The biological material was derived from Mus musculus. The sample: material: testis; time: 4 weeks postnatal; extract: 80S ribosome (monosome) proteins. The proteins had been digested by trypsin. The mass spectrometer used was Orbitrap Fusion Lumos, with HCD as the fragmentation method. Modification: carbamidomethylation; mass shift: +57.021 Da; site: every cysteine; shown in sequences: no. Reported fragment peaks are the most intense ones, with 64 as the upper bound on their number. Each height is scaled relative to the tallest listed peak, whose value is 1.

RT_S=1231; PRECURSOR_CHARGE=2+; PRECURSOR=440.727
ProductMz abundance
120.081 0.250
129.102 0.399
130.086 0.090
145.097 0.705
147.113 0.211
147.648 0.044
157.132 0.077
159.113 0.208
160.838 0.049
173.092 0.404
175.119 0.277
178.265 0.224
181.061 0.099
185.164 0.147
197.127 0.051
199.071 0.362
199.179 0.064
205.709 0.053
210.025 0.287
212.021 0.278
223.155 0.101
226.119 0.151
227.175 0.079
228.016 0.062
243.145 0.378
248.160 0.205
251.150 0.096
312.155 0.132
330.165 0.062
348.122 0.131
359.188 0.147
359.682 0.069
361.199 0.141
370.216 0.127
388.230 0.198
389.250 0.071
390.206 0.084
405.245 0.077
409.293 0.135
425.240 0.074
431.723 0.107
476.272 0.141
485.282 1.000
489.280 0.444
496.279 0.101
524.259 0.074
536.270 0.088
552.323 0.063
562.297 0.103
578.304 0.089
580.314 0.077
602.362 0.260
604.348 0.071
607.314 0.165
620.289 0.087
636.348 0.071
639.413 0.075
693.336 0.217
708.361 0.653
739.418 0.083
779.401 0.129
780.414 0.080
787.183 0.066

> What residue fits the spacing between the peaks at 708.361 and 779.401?
The residue mass of alanine (A) is 71.037, which matches the gap of 71.040.

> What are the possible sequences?
TATMDLTK
How sure: 0.99
Competing matches: n/a

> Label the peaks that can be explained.
y1-H2O 129.102, y1-NH3 130.086, a2 145.097, y1 147.113, b2 173.092, y2 248.160, internal-DLT-H2O 312.155, internal-DLT 330.165, internal-TMD 348.122, y7(2+) 390.206, precursor-H2O(2+) 431.723, y4 476.272, y5 607.314, y6 708.361, y7 779.401